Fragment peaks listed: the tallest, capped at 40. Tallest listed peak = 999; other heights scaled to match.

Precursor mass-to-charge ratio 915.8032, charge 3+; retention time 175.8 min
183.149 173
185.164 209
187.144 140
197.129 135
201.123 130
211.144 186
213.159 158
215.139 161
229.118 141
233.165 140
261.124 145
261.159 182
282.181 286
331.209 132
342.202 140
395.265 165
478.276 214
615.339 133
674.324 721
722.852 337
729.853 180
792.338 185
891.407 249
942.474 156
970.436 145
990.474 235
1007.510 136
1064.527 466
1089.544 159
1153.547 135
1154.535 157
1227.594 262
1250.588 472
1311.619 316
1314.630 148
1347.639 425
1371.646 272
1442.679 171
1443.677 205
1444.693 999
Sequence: VIEVDTDGIFLVPPPYVVTEEEER 0.90
Bonds covered: 10 of 23
Source protein: DNA-directed DNA polymerase (CT2284, Q8KA84)
Residues: 548-571
Species: Chlorobaculum tepidum
Measured neutral mass: 2744.388 Da
Labelled peaks:
183.149 173 ?
185.164 209 a2
187.144 140 ?
197.129 135 internal-VP
201.123 130 internal-VT
211.144 186 ?
213.159 158 b2
215.139 161 ?
229.118 141 internal-EV
233.165 140 internal-IF-CO
261.124 145 internal-PY
261.159 182 internal-IF
282.181 286 ?
331.209 132 ?
342.202 140 b3
395.265 165 ?
478.276 214 ?
615.339 133 ?
674.324 721 y11²⁺
722.852 337 y12²⁺
729.853 180 ?
792.338 185 y6
891.407 249 y7
942.474 156 b9
970.436 145 ?
990.474 235 y8
1007.510 136 ?
1064.527 466 ?
1089.544 159 b10
1153.547 135 ?
1154.535 157 ?
1227.594 262 ?
1250.588 472 y10
1311.619 316 ?
1314.630 148 ?
1347.639 425 y11
1371.646 272 ?
1442.679 171 ?
1443.677 205 ?
1444.693 999 y12

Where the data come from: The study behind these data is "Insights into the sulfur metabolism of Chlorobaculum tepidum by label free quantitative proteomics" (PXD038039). Taxonomy: Chlorobaculum tepidum TLS. Experimental condition: material: whole cell lysate; time: 20 hours post incubation. The digesting enzyme was trypsin. The fragments were produced by HCD.